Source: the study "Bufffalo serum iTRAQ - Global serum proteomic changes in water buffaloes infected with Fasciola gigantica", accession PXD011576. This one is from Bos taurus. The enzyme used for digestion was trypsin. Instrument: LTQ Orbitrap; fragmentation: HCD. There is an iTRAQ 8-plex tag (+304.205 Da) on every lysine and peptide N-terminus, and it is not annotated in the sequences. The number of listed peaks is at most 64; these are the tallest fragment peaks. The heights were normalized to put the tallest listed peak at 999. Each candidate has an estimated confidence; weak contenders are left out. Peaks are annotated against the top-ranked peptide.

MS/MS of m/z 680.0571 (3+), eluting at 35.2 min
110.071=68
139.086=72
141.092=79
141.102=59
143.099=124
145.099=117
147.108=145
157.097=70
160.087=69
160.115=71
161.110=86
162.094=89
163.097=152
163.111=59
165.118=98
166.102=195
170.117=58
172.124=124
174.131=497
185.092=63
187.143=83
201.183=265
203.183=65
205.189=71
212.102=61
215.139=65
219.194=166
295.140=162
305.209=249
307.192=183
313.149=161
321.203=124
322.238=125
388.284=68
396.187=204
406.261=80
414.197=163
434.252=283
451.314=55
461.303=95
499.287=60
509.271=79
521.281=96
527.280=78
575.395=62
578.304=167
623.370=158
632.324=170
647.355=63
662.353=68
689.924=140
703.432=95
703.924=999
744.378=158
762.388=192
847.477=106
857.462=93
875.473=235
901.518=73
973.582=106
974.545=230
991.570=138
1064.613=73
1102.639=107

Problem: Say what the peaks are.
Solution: 295.14 = int(PSQ-H2O); 305.21 = whole tag; 313.15 = int(PSQ); 406.26 = a1; 414.20 = int(PSQT); 434.25 = b1; 521.28 = b2; 527.28 = int(PSQTL); 578.30 = b3; 632.32 = y6; 703.92 = b8 2+; 744.38 = b5-H2O; 762.39 = b5; 847.48 = a6; 857.46 = b6-H2O; 875.47 = b6; 901.52 = b12-H2O 2+; 974.55 = b7; 1064.61 = y7

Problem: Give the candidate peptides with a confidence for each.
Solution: ESGPSLVKPSQTLS - 0.99

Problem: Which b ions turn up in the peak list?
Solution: b1, b2, b3, b5, b6, b7 and b8.